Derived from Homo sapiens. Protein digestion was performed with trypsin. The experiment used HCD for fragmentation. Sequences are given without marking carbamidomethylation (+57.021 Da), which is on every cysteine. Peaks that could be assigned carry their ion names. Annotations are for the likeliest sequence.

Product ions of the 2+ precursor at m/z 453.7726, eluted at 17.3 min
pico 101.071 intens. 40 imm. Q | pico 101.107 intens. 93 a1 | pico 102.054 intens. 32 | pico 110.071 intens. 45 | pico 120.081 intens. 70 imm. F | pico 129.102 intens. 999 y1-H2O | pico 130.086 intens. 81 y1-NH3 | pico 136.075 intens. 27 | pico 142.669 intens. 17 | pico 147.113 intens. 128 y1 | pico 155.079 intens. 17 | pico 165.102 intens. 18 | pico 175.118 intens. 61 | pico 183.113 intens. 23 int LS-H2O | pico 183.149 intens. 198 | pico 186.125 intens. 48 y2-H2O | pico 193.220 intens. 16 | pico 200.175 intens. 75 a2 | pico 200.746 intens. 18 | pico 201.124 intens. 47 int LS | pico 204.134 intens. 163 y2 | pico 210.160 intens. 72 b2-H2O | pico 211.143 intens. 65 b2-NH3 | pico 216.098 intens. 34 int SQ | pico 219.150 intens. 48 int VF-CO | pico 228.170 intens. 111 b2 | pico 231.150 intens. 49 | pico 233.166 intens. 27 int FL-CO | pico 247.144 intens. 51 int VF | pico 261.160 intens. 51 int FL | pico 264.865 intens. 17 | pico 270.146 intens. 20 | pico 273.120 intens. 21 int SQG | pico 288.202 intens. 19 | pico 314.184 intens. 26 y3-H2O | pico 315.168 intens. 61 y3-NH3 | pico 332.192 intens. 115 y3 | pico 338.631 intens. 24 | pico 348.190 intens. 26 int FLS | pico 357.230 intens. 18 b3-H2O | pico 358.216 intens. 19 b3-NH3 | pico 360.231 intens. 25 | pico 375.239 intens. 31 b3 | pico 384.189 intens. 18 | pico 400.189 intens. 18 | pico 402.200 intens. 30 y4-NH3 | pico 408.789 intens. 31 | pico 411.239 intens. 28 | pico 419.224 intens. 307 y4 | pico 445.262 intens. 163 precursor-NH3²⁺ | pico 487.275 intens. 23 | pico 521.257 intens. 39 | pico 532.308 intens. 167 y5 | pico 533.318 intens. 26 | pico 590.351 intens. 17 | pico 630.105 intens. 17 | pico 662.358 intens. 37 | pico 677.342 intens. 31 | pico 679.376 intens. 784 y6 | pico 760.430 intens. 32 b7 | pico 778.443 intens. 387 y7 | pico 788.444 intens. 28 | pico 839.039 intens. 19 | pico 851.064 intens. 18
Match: KVFLSQGK, probability 99%
Modifications: none
Formula: C42H71N11O11
Mass error: -3.1 ppm
Share of listed intensity explained: 82%
Protein: ABC-type organic anion transporter ABCA8 (ABCA8, O94911)